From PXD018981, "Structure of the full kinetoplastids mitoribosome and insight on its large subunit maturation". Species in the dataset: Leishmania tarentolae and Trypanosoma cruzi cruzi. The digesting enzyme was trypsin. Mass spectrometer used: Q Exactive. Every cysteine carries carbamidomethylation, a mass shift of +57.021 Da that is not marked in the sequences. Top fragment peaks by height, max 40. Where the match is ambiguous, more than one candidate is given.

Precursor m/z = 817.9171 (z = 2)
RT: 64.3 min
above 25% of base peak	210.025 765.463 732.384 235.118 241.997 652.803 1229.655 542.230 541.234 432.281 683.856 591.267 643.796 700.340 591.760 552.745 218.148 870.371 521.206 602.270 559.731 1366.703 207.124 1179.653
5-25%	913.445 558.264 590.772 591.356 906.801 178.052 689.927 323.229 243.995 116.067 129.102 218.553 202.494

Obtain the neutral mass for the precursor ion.
From (m/z − 1.00728) × 2 we get 1633.820 Da.

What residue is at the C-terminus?
K, that is, lysine.

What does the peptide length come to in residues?
The peptide is 15 residues long.

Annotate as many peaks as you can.
218.148: y2 +AK, 432.281: y4 +TI, 765.463: y7 +PHV, 1229.655: y11, 1366.703: y12 +H, 683.856: y12^2, 732.384: y13^2 +P, 521.206: b5, 870.371: b8 +SYV, 552.745: b10^2 +PH, 602.270: b11^2 +V, 652.803: b12^2 +T, 129.102: y1-H2O, 643.796: b12-H2O^2, 700.340: b13-H2O^2, 207.124: PH-CO internal, 235.118: PH internal

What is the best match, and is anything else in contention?
1. GNPHDSYVPHVTIAK: 99%

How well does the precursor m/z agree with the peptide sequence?
Error -1.0 ppm vs. calculated m/z 817.9179.